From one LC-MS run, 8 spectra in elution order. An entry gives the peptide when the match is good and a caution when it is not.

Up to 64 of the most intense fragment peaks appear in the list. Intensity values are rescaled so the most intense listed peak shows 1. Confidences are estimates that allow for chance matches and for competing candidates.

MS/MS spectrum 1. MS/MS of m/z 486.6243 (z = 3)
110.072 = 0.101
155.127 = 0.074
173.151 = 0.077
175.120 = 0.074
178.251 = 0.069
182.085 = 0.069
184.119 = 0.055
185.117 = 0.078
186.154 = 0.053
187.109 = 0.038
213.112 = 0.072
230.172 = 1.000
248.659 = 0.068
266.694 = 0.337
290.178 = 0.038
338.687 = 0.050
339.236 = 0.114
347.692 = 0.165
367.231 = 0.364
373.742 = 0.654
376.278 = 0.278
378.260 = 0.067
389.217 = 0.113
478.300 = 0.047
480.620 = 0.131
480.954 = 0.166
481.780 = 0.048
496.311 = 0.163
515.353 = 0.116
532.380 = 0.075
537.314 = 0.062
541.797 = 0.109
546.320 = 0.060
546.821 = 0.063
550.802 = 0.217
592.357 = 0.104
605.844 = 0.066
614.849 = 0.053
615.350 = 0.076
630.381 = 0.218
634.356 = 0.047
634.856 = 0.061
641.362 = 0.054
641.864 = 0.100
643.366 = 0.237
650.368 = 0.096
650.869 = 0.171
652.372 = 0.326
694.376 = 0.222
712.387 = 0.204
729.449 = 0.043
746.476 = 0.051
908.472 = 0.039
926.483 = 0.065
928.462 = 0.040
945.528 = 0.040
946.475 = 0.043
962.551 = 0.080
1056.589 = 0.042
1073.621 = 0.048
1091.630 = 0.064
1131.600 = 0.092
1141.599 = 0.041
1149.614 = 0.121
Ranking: not identified

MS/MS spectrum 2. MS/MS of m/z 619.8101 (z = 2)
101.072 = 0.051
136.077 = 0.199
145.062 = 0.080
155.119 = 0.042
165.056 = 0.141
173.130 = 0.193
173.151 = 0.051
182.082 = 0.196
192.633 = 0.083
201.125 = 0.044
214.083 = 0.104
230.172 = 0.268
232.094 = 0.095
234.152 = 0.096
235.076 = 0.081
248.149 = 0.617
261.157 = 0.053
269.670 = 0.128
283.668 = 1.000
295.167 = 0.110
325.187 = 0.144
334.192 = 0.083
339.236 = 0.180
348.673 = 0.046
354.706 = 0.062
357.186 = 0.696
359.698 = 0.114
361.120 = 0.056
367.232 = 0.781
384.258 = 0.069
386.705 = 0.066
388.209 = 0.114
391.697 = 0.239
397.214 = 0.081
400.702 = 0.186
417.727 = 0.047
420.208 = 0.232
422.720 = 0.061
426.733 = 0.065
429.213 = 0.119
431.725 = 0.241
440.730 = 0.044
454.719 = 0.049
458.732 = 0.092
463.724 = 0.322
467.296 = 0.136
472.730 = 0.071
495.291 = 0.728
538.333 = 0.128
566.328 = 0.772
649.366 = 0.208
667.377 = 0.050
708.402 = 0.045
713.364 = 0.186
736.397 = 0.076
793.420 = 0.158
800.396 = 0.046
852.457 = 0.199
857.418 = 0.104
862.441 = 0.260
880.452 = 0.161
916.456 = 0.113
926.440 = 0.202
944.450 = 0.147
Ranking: {"[TMT6plex]-HQAM[Oxidation]SGSLY": "99%"}
Modifications: a TMT 6/10/11-plex tag on the N-terminus and oxidation on M4
Mass error: +7.4 ppm
Cleavages seen: 8 of 8
Taxon: Desulfitobacterium hafniense
Peptide ends: one end was not made by the enzyme
Annotation:
101.07	imm Q
136.08	imm Y
145.06	internal SG
173.13	internal SL-CO
182.08	y1
201.13	internal SL
214.08	internal SGS-H2O
230.17	intact tag
232.09	internal SGS
235.08	internal M[Oxidation]S
295.17	y2
339.24	a1
348.67	b4-NH3 2+
357.19	b4 2+
367.23	b1
391.70	b5-H2O 2+
400.70	b5 2+
420.21	b6-H2O 2+
429.21	b6 2+
463.72	b7-H2O 2+
467.30	a2
472.73	b7 2+
495.29	b2
538.33	a3
566.33	b3
649.37	b4-CH4SO
713.36	b4
736.40	b5-CH4SO
793.42	b6-CH4SO
800.40	b5
857.42	b6
880.45	b7-CH4SO
916.46	a7
926.44	b7-H2O
944.45	b7

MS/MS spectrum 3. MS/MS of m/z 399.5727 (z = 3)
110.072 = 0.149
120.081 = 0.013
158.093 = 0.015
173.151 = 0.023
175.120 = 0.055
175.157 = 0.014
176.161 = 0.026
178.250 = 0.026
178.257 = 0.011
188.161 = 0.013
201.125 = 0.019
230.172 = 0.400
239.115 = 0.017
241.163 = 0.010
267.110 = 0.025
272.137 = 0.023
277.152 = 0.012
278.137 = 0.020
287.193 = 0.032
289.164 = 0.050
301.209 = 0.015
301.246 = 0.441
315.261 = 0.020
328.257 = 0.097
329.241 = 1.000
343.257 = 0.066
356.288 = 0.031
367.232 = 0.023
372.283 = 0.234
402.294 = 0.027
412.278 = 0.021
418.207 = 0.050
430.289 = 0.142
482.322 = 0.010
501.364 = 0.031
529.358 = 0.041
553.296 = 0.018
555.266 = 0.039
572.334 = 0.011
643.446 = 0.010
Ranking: {"[TMT6plex]-LSVIHQ[Deamidated]NR": "99%"}
Modifications: a TMT 6/10/11-plex tag on the N-terminus and deamidation on Q6
Mass error: +7.2 ppm
Cleavages seen: 7 of 7
Taxon: Desulfitobacterium hafniense
Annotation:
110.07	imm H
158.09	y1-NH3
175.12	y1
230.17	intact tag
272.14	y2-NH3
278.14	y4 2+
289.16	y2
315.26	a1
343.26	b1
402.29	a2
412.28	b2-H2O
418.21	y3
430.29	b2
501.36	a3
529.36	b3
555.27	y4

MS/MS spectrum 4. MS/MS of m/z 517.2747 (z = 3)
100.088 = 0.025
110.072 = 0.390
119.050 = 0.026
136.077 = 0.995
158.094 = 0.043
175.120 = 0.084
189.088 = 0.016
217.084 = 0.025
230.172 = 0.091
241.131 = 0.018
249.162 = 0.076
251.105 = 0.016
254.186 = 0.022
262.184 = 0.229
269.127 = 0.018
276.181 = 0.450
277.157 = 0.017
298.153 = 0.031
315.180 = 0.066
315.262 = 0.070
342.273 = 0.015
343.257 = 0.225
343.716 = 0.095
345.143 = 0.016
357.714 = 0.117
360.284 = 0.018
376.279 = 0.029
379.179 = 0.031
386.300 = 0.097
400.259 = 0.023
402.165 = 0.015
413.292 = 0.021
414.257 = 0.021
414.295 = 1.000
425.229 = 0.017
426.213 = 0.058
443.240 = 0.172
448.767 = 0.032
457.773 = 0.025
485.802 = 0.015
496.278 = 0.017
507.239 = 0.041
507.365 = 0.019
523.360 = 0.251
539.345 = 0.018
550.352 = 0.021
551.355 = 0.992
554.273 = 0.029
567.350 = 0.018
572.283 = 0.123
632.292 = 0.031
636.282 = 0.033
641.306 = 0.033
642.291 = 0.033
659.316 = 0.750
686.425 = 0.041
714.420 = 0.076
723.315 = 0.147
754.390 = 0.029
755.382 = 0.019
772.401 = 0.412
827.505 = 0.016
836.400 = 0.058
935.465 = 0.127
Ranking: {"[TMT6plex]-LAHYLSEQGM[Oxidation]R": "99%"}
Modifications: a TMT 6/10/11-plex tag on the N-terminus and oxidation on M10
Mass error: +6.5 ppm
Cleavages seen: 9 of 10
Taxon: Desulfitobacterium hafniense
Peptide ends: one end was not made by the enzyme
Annotation:
110.07	imm H
136.08	imm Y
158.09	y1-NH3
175.12	y1
189.09	internal SE-CO
217.08	internal SE
230.17	intact tag
249.16	internal YL-CO
276.18	b3 2+
277.16	internal YL
315.18	y3-CH4SO
315.26	a1
343.26	b1
345.14	internal SEQ
357.71	b4 2+
379.18	y3
386.30	a2
402.17	internal SEQG
414.26	b5 2+
414.30	b2
443.24	y4-CH4SO
448.77	b6-H2O 2+
457.77	b6 2+
507.24	y4
523.36	a3
551.36	b3
572.28	y5-CH4SO
636.28	y5
659.32	y6-CH4SO
686.43	a4
714.42	b4
723.32	y6
772.40	y7-CH4SO
827.51	b5
836.40	y7
935.47	y8-CH4SO

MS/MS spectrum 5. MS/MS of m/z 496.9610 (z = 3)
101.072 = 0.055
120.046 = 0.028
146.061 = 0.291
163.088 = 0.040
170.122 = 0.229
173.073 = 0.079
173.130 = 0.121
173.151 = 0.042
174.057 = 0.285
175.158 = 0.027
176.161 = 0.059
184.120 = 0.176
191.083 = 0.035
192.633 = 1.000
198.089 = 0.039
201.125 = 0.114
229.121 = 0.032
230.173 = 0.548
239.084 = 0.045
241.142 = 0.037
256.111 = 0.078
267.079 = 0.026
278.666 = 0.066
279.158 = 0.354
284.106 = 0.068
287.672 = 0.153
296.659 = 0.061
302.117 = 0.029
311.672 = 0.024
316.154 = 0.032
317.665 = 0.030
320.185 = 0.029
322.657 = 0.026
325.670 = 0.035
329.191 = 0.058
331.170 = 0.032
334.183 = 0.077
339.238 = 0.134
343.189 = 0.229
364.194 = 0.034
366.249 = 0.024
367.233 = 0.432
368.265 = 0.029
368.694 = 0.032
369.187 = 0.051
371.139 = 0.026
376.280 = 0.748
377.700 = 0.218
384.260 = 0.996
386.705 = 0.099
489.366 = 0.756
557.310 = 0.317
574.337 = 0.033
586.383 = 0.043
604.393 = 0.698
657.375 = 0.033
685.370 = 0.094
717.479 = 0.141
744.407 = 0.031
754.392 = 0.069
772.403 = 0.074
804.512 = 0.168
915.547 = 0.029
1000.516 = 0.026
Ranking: {"[TMT6plex]-HW[Trp->Kynurenin]QSLDLK[TMT6plex]": "90%"}
Modifications: a TMT 6/10/11-plex tag on the N-terminus, oxidation to kynurenine on W2 and a TMT 6/10/11-plex tag on K8
Mass error: +7.4 ppm
Cleavages seen: 7 of 7
Taxon: Desulfitobacterium hafniense
Annotation:
101.07	imm Q
173.13	internal SL-CO
184.12	b1 2+
201.13	internal SL
229.12	internal LD
230.17	intact tag
279.16	b2 2+
316.15	internal SLD
334.18	b3-H2O 2+
339.24	a1
343.19	b3 2+
367.23	b1
376.28	y1
377.70	b4-H2O 2+
386.71	b4 2+
489.37	y2
557.31	b2
586.38	y3-H2O
604.39	y3
657.38	a3
685.37	b3
717.48	y4
744.41	a4
754.39	b4-H2O
772.40	b4
804.51	y5
915.55	y6-NH3
1000.52	b6

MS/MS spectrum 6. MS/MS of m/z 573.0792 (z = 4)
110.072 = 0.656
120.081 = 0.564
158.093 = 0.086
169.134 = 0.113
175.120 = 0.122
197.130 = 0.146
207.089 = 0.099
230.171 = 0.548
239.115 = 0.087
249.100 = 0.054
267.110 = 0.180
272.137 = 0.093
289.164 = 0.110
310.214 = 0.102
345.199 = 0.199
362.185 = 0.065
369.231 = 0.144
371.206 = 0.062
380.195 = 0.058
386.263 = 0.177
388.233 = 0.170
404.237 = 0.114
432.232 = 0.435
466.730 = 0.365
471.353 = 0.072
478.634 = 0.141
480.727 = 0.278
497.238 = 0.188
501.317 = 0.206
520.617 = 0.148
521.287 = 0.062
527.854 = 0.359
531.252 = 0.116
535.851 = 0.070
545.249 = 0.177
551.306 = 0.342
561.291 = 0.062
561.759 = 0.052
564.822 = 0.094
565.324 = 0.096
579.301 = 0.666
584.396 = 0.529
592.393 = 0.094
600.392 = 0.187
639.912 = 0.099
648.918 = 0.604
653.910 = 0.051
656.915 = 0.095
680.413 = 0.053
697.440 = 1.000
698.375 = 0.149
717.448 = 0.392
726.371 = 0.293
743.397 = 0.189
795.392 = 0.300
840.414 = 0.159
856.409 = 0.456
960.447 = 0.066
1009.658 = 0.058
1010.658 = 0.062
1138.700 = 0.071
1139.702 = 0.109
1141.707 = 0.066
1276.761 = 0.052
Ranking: unassigned

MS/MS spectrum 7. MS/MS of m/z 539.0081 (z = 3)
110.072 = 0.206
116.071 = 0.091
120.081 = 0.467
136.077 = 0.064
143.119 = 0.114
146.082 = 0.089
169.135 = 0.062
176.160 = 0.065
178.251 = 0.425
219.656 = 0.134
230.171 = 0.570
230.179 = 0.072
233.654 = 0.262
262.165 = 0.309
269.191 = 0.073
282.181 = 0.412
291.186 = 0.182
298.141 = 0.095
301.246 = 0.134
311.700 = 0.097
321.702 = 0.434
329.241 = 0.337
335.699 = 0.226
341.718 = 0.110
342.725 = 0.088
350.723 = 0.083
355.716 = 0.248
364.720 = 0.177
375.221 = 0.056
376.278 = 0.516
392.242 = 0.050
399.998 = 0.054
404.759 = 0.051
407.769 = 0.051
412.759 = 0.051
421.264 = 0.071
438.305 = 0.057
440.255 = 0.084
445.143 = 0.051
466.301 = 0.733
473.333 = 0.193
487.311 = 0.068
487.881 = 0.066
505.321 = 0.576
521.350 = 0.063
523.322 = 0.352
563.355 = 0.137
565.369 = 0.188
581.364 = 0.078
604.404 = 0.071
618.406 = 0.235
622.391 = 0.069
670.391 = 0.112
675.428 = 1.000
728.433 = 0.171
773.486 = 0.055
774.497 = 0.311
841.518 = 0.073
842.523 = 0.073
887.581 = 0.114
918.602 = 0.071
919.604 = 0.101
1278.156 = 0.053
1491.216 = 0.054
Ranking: no reliable match

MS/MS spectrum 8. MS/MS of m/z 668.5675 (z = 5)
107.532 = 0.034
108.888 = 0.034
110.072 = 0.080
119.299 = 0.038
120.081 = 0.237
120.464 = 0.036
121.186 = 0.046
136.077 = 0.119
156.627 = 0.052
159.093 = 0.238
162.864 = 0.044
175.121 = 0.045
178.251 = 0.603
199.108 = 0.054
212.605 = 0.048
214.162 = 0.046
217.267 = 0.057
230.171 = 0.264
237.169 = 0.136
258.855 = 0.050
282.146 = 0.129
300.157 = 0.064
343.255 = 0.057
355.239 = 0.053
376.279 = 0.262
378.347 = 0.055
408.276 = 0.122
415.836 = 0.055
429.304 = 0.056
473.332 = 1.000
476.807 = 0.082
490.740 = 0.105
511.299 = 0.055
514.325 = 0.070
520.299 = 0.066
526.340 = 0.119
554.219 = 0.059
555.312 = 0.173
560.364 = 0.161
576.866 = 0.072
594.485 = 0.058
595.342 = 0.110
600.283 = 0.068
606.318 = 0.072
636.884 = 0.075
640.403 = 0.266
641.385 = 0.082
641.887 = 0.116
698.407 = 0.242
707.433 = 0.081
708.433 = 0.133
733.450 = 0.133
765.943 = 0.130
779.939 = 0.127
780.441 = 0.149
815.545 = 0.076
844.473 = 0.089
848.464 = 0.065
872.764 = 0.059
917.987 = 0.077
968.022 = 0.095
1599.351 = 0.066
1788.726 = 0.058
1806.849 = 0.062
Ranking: {"[TMT6plex]-IK[TMT6plex]DHVTENYQM[Oxidation]VVPTTWNFSPK[TMT6plex] with an M+1 precursor": "60%", "[TMT6plex]-IK[TMT6plex]DHVTENYQMVVPTTW[Oxidation]NFSPK[TMT6plex] with an M+1 precursor": "20%", "[TMT6plex]-IK[TMT6plex]DHVTENYQMVVP[Oxidation]TTWNFSPK[TMT6plex] with an M+1 precursor": "10%", "[TMT6plex]-IK[TMT6plex]DHVTENYQ[Deamidated]M[Oxidation]VVPTTWNFSPK[TMT6plex]": "5%"}
Taxon: Desulfitobacterium hafniense
Annotation (best match):
110.07	imm H
120.08	imm F
136.08	imm Y
159.09	imm W
199.11	internal PT
230.17	intact tag
237.17	y2 2+
282.15	internal PTT-H2O
300.16	internal PTT
343.26	b1
376.28	y1
408.28	b3 2+
473.33	y2
476.81	b4 2+
520.30	b9 3+
526.34	b5 2+
560.36	y3
576.87	b6 2+
600.28	internal PTTWN
641.39	b7 2+
641.89	b7 2+ isotope
698.41	b8 2+
707.43	y4
708.43	y4 isotope
779.94	b9 2+
780.44	b9 2+ isotope
815.55	b3

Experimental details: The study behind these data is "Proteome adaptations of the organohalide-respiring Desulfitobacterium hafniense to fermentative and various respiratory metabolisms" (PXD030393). Material from Desulfitobacterium hafniense DCB-2 was analysed. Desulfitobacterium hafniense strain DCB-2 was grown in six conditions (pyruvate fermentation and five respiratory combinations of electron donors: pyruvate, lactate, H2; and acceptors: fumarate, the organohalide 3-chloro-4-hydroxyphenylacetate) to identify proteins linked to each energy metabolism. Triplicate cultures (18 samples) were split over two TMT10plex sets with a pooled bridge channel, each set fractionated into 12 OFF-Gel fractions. Experimental condition: strain: DCB-2; material: cells; extract: OFF-Gel peptide fraction; fraction: 09. The protease here was trypsin. Data were collected with HCD fragmentation on Orbitrap Fusion Lumos.